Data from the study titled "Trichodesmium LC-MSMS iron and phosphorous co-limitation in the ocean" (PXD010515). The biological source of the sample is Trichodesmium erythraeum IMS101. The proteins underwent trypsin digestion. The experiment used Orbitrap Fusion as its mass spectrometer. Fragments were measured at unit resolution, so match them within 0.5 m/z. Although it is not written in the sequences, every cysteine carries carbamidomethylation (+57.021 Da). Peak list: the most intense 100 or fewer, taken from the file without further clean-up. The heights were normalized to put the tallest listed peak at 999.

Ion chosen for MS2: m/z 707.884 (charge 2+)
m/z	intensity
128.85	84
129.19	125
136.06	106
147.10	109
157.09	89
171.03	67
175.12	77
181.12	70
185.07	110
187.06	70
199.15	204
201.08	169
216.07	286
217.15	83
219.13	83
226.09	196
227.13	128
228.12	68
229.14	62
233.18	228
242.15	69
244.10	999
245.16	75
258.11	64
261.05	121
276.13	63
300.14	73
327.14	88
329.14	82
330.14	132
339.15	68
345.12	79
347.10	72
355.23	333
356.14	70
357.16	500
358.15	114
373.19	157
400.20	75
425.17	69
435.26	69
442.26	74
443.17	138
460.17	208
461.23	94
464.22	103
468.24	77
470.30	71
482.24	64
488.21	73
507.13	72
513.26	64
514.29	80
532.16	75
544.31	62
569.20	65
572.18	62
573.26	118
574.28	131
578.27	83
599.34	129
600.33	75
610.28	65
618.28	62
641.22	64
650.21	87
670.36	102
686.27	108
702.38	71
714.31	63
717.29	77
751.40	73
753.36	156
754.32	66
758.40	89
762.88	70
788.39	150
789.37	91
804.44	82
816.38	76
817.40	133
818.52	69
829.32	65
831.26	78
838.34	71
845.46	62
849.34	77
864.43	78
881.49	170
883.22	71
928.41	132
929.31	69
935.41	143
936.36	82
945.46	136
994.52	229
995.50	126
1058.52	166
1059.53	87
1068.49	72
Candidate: NEILQM[Oxidation]ALLEPK
Reliability: very likely, 95%
Modified residues: oxidation on M6
Share of listed intensity explained: 38%
Bonds covered: 7 of 11
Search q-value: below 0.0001
Protein match: FeS assembly ATPase SufC (Tery_4356, Q10WM6)
Species: Trichodesmium erythraeum
Fragment assignments: 244.10: y2 or b2, 357.16: b3, 355.23: y3-H2O, 216.07: a2, 226.09: b2-H2O or y2-H2O, 1058.52: y9, 373.19: y3, 788.39: a7, 945.46: y8, 817.40: y7, 928.41: y8-NH3, 599.34: y5, 358.15: b3 isotope, 147.10: y1, 670.36: y6, 1059.53: y9 isotope, 329.14: a3, 717.29: a6, 468.24: y4-H2O, 816.38: b7, 442.26: a4, 470.30: b4, 818.52: y7 isotope, 339.15: b3-H2O